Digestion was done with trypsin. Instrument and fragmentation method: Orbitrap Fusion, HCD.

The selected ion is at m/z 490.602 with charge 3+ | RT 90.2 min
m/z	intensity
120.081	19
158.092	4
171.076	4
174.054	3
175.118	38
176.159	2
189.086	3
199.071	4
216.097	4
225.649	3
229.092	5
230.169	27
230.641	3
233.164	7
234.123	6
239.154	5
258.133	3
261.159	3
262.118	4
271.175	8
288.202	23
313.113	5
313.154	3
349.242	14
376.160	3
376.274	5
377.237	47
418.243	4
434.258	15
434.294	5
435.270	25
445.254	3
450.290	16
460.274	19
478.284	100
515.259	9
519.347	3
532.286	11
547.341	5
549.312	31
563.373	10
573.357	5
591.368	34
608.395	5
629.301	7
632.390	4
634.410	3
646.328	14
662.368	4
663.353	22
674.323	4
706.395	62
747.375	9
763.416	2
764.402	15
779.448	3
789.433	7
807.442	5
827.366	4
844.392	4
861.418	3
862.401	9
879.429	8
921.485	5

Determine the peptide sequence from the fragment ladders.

The precursor ion (m/z 490.602, charge 3+) has a neutral mass of 1468.784 Da.

The y ions, taken from the C-terminus, build up from water plus a proton (19.018):
y1 175.118: +156.100 = R
y2 288.202: +113.084 = L/I
y3 435.270: +147.068 = F
y4 549.312: +114.042 = N
y5 663.353: +114.041 = N
y6 764.402: +101.049 = T
y7 879.429: +115.027 = D
Delta (MH+ - last y): 590.36 = a stretch of undetermined residues

Reading from the N-terminal end, the b series starts at a proton (1.007):
b1 377.237: +376.230 = F with the terminal +229.16
b2 478.284: +101.047 = T
b3 591.368: +113.084 = L/I
b4 706.395: +115.027 = D
b5 807.442: +101.047 = T
b6 921.485: +114.043 = N

The matched peptide reads (+229.16)-FTLDTNNFIR and has a calculated mass of 1468.788 Da. The steps do not tell L from I, so the letters chosen there are not shown by the ladders.

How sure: confident, 99%
Peaks accounted for:
- b2, 478.284
- b4, 706.395
- b1, 377.237
- y1, 175.118
- b3, 591.368
- y4, 549.312
- cleaved tag, 230.169
- y3, 435.270
- y2, 288.202
- y5, 663.353
- F immonium, 120.081
- b2-H2O, 460.274
- a2, 450.290
- y6, 764.402
- y5-NH3, 646.328
- a1, 349.242
- y4-NH3, 532.286
- a3, 563.373
- y6-NH3, 747.375
- y7-NH3, 862.401
- y2-NH3, 271.175
- y7, 879.429
- b5-H2O, 789.433
- int FI-CO, 233.164
- int NF-CO, 234.123
- b5, 807.442
- b3-H2O, 573.357
- int NN, 229.092
- b6, 921.485
- y1-NH3, 158.092
- y3-NH3, 418.243
- int NF, 262.118
- int TN, 216.097
- int NNF, 376.160
- int FI, 261.159
- y7-H2O, 861.418
- a5, 779.448